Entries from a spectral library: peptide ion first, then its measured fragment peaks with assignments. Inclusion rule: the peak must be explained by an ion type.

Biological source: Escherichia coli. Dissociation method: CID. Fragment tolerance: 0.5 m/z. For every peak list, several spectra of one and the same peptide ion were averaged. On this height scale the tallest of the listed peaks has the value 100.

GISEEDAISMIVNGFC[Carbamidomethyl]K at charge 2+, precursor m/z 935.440
307.20 4 y2
454.40 4 y3
511.20 14 y4
625.40 23 y5
684.40 6 b7-H2O
702.40 11 b7
724.30 26 y6
725.30 6 y6 iso1
815.20 19 b8
837.60 26 y7
838.50 6 y7 iso1
884.50 4 b9-H2O
902.30 13 b9
968.40 20 y8
969.30 4 y8 iso1
1015.50 6 b10-H2O
1033.50 5 b10
1038.40 6 y9-NH3
1055.40 100 y9
1056.50 19 y9 iso1
1146.50 11 b11
1168.70 21 y10
1169.50 4 y10 iso1
1245.30 20 b12
1342.60 4 b13-NH3
1354.50 6 y12
1359.60 4 b13
1546.80 4 b15-NH3
1723.60 4 b16
Match confidence: 0.99